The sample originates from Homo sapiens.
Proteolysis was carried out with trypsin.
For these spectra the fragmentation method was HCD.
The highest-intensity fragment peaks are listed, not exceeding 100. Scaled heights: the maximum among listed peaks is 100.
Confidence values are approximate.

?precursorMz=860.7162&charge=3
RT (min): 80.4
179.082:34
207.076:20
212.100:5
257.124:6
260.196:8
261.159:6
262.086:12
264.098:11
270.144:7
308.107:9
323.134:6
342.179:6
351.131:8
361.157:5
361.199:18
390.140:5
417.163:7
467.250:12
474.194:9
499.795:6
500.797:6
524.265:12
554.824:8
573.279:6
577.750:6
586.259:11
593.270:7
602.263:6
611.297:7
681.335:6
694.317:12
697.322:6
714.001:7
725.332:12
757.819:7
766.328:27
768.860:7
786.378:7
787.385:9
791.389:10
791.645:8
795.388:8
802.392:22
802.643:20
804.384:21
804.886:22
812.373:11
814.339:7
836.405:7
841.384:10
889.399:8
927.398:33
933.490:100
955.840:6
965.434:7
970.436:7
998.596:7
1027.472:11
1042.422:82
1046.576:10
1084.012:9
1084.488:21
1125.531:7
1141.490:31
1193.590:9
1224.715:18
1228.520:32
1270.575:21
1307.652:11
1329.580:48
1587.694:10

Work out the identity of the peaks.
* 179.082 = a1
* 207.076 = b1
* 264.098 = b2
* 323.134 = a3
* 351.131 = b3
* 361.199 = y2
* 390.140 = b4-H2O
* 417.163 = int SVDD
* 524.265 = y3
* 611.297 = y4
* 725.332 = y5
* 812.373 = y6
* 927.398 = y7
* 1042.422 = y8
* 1141.490 = y9
* 1228.520 = y10
* 1329.580 = y11

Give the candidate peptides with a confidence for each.
[Carbamyl]-YGSGSGQQSVTGVTSVDDSNSYWR (99%)

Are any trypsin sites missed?
No.

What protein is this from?
Stromal cell-derived factor 2 (SDF2, Q99470), residues 48 to 71.